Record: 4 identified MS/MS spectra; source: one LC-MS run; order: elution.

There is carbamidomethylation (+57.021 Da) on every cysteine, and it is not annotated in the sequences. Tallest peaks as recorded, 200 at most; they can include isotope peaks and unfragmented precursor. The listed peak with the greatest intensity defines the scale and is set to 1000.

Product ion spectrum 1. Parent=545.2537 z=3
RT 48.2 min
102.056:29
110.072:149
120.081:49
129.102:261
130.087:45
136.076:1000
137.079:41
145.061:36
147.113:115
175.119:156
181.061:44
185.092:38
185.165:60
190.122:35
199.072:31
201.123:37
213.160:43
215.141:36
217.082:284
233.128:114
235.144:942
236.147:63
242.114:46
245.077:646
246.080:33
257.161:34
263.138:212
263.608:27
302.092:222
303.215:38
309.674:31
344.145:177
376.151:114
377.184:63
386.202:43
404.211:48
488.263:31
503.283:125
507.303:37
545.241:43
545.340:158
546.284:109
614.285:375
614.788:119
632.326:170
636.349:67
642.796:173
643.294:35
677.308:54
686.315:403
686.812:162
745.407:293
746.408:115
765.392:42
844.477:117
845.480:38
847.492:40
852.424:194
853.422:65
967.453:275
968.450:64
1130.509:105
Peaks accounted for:
m/z 175.119: y1 +R
m/z 303.215: y2 +K
m/z 507.303: y4 +GF
m/z 636.349: y5 +E
m/z 765.392: y6 +E
m/z 852.424: y7 +S
m/z 967.453: y8 +D
m/z 1130.509: y9 +Y
m/z 614.285: y10++ +P
m/z 642.796: y11++ +G
m/z 686.315: y12++ +S
m/z 263.138: b2 +YV
m/z 309.674: y5-H2O++
m/z 677.308: y12-H2O++
m/z 235.144: a2
m/z 145.061: internal SG
m/z 199.072: internal SE-H2O
m/z 217.082: internal SE
m/z 242.114: internal SGP
m/z 376.151: internal PYD
m/z 102.056: immonium E
m/z 120.081: immonium F
m/z 136.076: immonium Y
m/z 137.079: immonium Y 13C
m/z 236.147: a2 13C
m/z 614.788: y10++ 13C
m/z 643.294: y11++ 13C
m/z 686.812: y12++ 13C
m/z 853.422: y7 13C
m/z 968.450: y8 13C
What it could be:
1. YVSGPYDSEEGFKR	0.99

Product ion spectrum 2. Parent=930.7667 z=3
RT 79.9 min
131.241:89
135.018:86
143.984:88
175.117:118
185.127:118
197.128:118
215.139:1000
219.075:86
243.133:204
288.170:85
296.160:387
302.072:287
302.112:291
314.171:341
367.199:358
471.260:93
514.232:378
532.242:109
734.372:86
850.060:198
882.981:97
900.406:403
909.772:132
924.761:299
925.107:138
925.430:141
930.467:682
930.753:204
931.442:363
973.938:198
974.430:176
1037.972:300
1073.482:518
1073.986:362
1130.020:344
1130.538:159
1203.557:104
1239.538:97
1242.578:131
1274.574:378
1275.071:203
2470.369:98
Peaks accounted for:
m/z 175.117: y1 +R
m/z 900.406: y15++
m/z 973.938: y16++ +F
m/z 1037.972: y17++ +Q
m/z 1073.482: y18++ +A
m/z 1130.020: y19++ +L
m/z 1203.557: y20++ +M[Oxidation]
m/z 1274.574: y22++ +AA
m/z 850.060: y22+++
m/z 243.133: b2 +EI
m/z 314.171: b3 +A
m/z 532.242: b5 +AM[Oxidation]
m/z 471.260: y4-NH3
m/z 1242.578: y22-CH4SO++
m/z 296.160: b3-H2O
m/z 367.199: b4-H2O
m/z 514.232: b5-H2O
m/z 215.139: a2
m/z 924.761: prec-H2O+++
m/z 925.107: prec-NH3+++
m/z 185.127: internal IA
m/z 1073.986: y18++ 13C
m/z 1275.071: y22++ 13C
What it could be:
1. EIAAM[Oxidation]LAQFSHESGSFCYKEEIAR	0.90

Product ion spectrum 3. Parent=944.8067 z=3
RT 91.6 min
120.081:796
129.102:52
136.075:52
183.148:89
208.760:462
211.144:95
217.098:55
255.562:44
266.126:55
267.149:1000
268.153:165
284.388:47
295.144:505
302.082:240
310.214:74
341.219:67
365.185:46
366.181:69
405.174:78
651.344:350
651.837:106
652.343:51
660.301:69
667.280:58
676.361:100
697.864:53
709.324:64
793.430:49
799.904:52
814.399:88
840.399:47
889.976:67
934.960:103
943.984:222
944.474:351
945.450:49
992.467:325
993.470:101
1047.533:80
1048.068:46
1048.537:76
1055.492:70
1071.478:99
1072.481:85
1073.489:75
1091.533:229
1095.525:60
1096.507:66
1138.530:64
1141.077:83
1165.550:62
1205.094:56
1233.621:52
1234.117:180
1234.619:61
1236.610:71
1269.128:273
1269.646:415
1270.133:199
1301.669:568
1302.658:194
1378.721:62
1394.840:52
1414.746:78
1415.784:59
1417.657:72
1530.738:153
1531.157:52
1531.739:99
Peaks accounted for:
m/z 676.361: y6
m/z 992.467: y9 +NSD
m/z 1091.533: y10 +V
m/z 1301.669: y12 +PL
m/z 651.344: y12++
m/z 1414.746: y13 +L
m/z 889.976: y16++ +HQV
m/z 1047.533: y19++ +SEV
m/z 1205.094: y21++ +EW
m/z 1233.621: y22++ +G
m/z 1269.128: y23++ +A
m/z 295.144: b2 +FF
m/z 366.181: b3 +A
m/z 1417.657: b12
m/z 709.324: b12++
m/z 1530.738: b13 +L
m/z 814.399: b14++ +P
m/z 129.102: y1-H2O
m/z 267.149: a2
m/z 944.474: prec+++
m/z 183.148: internal LP-CO
m/z 211.144: internal LP
m/z 266.126: internal HQ
m/z 310.214: internal VLP
m/z 341.219: internal QVL
m/z 405.174: internal FAGE
m/z 120.081: immonium F
m/z 268.153: a2 13C
m/z 993.470: y9 13C
m/z 1234.117: y22++ 13C
m/z 1234.619: y22++ 13C2
m/z 1531.739: b13 13C
What it could be:
1. FFAGEWSEVHQVLPLVNSDGETNKK via the M+1 peak	0.90

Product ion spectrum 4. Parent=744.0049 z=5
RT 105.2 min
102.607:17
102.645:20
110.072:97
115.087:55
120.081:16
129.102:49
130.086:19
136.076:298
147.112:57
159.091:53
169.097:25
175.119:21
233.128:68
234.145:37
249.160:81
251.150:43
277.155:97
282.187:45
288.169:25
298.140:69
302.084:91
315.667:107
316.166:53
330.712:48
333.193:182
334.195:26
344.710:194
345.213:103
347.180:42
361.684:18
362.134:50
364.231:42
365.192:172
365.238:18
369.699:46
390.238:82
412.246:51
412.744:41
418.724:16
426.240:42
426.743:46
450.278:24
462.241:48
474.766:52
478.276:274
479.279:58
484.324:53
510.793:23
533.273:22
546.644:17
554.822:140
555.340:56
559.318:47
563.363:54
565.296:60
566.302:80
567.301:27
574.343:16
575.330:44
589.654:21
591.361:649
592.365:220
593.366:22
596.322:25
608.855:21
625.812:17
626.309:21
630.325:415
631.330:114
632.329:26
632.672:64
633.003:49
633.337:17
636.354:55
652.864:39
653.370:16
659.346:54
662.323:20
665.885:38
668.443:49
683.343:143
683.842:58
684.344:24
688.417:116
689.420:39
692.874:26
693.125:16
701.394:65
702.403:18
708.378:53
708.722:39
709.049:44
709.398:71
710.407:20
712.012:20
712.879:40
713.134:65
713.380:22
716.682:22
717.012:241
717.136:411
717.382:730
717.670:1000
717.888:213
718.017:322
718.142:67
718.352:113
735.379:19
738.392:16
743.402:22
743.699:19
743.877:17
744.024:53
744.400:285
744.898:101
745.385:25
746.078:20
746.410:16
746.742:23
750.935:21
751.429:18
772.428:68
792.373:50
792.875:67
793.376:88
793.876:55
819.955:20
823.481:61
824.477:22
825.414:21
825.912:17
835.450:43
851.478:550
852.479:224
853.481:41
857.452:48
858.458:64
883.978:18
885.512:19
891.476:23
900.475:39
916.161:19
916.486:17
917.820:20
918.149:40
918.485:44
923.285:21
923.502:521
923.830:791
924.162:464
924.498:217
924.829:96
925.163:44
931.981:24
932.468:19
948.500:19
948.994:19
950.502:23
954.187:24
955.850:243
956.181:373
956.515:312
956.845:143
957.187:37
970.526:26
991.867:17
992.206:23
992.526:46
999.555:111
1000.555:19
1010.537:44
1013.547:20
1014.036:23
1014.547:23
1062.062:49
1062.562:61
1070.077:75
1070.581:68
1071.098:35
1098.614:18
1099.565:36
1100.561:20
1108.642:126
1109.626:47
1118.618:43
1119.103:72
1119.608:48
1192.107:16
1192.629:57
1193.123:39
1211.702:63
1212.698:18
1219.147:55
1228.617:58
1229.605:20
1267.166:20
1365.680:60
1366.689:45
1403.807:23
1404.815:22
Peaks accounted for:
m/z 147.112: y1 +K
m/z 333.193: y2 +W
m/z 462.241: y3 +E
m/z 533.273: y4 +A
m/z 630.325: y5 +P
m/z 315.667: y5++
m/z 857.452: y7 +NI
m/z 970.526: y8 +L
m/z 1099.565: y9 +E
m/z 1228.617: y10 +E
m/z 1365.680: y11 +H
m/z 683.343: y11++
m/z 825.414: y14++ +NAV
m/z 931.981: y16++ +NV
m/z 659.346: y17+++ +L
m/z 923.502: y24+++
m/z 955.850: y25+++ +P
m/z 365.192: b3 +NLH
m/z 478.276: b4 +L
m/z 591.361: b5 +L
m/z 688.417: b6 +P
m/z 344.710: b6++
m/z 851.478: b7 +Y
m/z 426.240: b7++
m/z 474.766: b8++ +P
m/z 701.394: b12++
m/z 916.161: b24+++
m/z 991.867: b26+++ +LN
m/z 129.102: y1-H2O
m/z 130.086: y1-NH3
m/z 347.180: b3-H2O
m/z 574.343: b5-NH3
m/z 563.363: a5
m/z 823.481: a7
m/z 169.097: internal PA
m/z 251.150: internal LH
m/z 298.140: internal PAE
m/z 364.231: internal LHL
m/z 110.072: immonium H
m/z 136.076: immonium Y
m/z 159.091: immonium W
m/z 316.166: y5++ 13C
m/z 334.195: y2 13C
m/z 345.213: b6++ 13C
m/z 365.238: internal LHL 13C
m/z 479.279: b4 13C
m/z 592.365: b5 13C
m/z 593.366: b5 13C2
m/z 631.330: y5 13C
m/z 632.329: y5 13C2
m/z 633.337: y5 13C3
m/z 683.842: y11++ 13C
m/z 684.344: y11++ 13C2
m/z 689.420: b6 13C
m/z 824.477: a7 13C
m/z 825.912: y14++ 13C
m/z 852.479: b7 13C
m/z 853.481: b7 13C2
m/z 923.830: y24+++ 13C
m/z 924.162: y24+++ 13C2
m/z 924.498: y24+++ 13C3
m/z 956.181: y25+++ 13C
m/z 956.515: y25+++ 13C2
m/z 956.845: y25+++ 13C3
m/z 992.206: b26+++ 13C
m/z 1100.561: y9 13C
m/z 1366.689: y11 13C
What it could be:
1. NLHLLPYPPVTRPELLNVNAVHEELNIPAEWK	0.99

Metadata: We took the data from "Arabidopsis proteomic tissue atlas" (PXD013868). The origin of the sample is Arabidopsis thaliana. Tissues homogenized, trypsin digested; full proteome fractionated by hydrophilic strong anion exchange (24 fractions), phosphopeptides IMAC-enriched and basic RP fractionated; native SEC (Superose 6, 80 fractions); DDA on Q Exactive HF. The peptides come from proteins digested with trypsin. For these measurements the instrument was Q Exactive HF and fragmentation was done by HCD.